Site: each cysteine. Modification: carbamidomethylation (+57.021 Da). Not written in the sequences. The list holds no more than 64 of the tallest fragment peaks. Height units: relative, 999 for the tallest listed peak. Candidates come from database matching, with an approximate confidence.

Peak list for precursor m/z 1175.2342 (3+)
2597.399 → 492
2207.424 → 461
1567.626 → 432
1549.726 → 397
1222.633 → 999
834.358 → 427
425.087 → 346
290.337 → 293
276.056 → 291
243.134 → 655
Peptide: IEMYLQESGFEVAFSKDPTEPASWFFIQAR [0.60]; other [0.40]
Precursor neutral mass: 3522.681 Da
Assigned peaks: y10 1222.633, b2 243.134

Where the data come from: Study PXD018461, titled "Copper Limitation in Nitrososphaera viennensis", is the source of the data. Taxon: Nitrososphaera viennensis EN76. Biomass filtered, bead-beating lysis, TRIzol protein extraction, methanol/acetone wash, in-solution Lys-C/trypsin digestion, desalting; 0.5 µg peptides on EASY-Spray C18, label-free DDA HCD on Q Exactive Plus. Sample details: strain: EN76; material: cells; treatment: copper limitation (TETA chelator); time: 13 days; extract: TRIzol protein extract. Peptides were produced with trypsin as the protease. Data were collected on Q Exactive Plus. Where isotope peaks gave a fragment's charge, it was converted to its singly charged m/z.